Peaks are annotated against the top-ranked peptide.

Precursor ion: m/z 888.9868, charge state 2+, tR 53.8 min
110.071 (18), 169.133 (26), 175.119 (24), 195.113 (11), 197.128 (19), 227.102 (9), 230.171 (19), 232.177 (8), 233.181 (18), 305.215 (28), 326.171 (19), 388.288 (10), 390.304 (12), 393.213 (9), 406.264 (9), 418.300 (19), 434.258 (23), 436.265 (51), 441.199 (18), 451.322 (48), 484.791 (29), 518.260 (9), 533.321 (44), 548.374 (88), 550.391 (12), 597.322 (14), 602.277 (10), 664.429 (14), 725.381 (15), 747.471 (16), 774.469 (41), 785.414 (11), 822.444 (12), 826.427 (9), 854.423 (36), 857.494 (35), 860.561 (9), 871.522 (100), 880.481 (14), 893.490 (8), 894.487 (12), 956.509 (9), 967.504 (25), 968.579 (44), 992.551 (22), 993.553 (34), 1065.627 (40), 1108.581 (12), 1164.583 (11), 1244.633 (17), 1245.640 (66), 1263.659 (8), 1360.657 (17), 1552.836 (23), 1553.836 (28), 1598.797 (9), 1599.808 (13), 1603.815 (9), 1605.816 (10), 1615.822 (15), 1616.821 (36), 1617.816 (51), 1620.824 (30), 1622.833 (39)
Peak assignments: 175.119 is y(1), 822.444 is y(8), 893.490 is y(9), 992.551 is y(10), 1244.633 is y(12), 418.300 is b(1), 533.321 is b(2), 785.414 is b(4), 390.304 is a(1), 880.481 is parent-17^2+, 110.071 is H immonium, 305.215 is intact tag
Top hit: (+304.21)-LDHDVAAAVSGVYR
Probability correct: 90%
Formula: C72[13C]7H126N20[15N]2O24; Error: +5.6 ppm; Matched intensity: 15%; Measured neutral mass: 1775.959 Da

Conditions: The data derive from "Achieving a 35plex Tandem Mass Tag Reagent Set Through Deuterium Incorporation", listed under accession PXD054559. Sample from Homo sapiens. Protein digestion was performed with trypsin. Fragmentation was done with HCD.